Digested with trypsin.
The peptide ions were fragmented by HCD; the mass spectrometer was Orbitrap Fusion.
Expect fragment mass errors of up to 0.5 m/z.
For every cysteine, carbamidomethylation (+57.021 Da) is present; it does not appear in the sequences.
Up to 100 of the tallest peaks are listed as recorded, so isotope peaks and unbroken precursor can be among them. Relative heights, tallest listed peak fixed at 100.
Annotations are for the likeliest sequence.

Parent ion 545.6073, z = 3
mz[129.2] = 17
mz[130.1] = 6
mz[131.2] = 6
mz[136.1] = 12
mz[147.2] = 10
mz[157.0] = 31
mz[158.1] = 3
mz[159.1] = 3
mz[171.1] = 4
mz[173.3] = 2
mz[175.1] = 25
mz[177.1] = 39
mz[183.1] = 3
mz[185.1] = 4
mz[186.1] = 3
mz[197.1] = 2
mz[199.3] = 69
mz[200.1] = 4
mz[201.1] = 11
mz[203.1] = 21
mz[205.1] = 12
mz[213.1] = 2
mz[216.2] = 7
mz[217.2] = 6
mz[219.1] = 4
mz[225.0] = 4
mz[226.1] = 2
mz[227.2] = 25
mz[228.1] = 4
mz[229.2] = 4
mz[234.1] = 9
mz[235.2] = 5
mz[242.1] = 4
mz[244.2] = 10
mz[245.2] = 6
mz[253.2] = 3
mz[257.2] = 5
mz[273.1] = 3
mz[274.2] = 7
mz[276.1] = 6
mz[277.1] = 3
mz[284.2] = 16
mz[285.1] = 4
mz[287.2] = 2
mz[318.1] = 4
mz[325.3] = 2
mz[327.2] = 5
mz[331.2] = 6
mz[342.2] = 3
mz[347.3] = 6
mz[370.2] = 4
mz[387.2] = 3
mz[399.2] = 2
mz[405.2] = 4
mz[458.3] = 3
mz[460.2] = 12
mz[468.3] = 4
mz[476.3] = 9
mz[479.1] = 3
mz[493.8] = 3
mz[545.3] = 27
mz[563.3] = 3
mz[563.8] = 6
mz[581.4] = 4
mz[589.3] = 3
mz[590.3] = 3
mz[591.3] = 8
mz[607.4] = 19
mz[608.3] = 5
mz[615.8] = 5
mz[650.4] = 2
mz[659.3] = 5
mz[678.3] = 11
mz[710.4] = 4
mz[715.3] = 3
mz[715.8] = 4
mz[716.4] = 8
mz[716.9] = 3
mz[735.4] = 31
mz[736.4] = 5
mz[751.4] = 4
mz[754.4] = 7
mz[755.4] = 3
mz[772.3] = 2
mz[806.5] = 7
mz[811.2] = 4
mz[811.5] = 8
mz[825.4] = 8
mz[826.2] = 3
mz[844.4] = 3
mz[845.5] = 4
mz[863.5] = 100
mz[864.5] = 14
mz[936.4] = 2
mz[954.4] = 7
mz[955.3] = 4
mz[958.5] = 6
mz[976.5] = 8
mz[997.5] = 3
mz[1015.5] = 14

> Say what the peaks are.
- 147.2: y1
- 244.2: y2
- 331.2: y3
- 468.3: y4
- 581.4: y5
- 710.4: y6
- 811.5: y7
- 958.5: y8
- 1015.5: y9
- 205.1: b2
- 129.2: y1-18
- 227.2: y2-17
- 177.1: a2

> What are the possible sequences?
{"GFLSSQGFTEIHSPK": "99%"}

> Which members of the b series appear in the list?
b2.

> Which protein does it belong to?
aspartate--tRNA ligase (AB1Y20_009852, A0AB34K1K9), residues 241 to 255.

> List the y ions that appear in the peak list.
y1, y2, y3, y4, y5, y6, y7, y8 and y9.